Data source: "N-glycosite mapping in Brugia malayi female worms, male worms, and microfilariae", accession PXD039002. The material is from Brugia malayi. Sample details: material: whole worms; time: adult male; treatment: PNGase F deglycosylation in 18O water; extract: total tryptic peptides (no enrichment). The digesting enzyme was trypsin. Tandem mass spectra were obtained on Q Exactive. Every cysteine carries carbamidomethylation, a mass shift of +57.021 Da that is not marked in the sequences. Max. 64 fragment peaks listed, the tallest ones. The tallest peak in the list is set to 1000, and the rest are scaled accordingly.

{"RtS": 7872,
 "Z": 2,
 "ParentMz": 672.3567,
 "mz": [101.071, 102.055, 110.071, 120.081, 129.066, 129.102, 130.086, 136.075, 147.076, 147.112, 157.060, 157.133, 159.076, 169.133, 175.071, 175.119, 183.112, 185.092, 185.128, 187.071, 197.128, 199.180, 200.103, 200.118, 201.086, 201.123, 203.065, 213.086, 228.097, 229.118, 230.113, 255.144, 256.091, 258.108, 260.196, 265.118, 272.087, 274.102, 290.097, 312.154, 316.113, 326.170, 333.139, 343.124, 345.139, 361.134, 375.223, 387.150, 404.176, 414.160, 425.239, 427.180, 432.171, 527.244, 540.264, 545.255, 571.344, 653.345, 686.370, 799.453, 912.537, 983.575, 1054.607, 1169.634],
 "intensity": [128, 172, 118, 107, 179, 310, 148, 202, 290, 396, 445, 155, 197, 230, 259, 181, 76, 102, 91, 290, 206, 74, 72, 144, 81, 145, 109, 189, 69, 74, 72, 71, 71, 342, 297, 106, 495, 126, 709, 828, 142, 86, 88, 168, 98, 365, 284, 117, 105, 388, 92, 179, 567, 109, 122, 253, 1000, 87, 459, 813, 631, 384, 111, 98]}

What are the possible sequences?
SSDAAIIDPVDLK
Confidence in the match: 0.99

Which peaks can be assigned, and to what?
{"129.10": "y(1)-H2O", "130.09": "y(1)-NH3", "147.08": "a(2)", "147.11": "y(1)", "157.06": "b(2)-H2O", "157.13": "internal AI-CO", "159.08": "internal DA-CO", "169.13": "internal PV-CO", "175.07": "b(2)", "185.09": "internal DP-CO", "185.13": "internal AI", "187.07": "internal DA", "197.13": "internal PV", "201.12": "internal ID-CO", "203.07": "internal SD", "213.09": "internal DP", "229.12": "internal ID", "256.09": "internal SDA-H2O", "258.11": "internal DAA", "260.20": "y(2)", "272.09": "b(3)-H2O", "274.10": "internal SDA", "290.10": "b(3)", "312.15": "internal DPV", "326.17": "internal IDP", "333.14": "a(4)", "343.12": "b(4)-H2O", "345.14": "internal SDAA", "361.13": "b(4)", "375.22": "y(3)", "404.18": "a(5)", "414.16": "b(5)-H2O", "425.24": "internal IDPV", "427.18": "internal DPVD", "432.17": "b(5)", "527.24": "b(6)-H2O", "545.26": "b(6)", "571.34": "y(5)", "686.37": "y(6)", "799.45": "y(7)", "912.54": "y(8)", "983.58": "y(9)", "1054.61": "y(10)", "1169.63": "y(11)"}

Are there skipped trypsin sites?
No missed cleavages.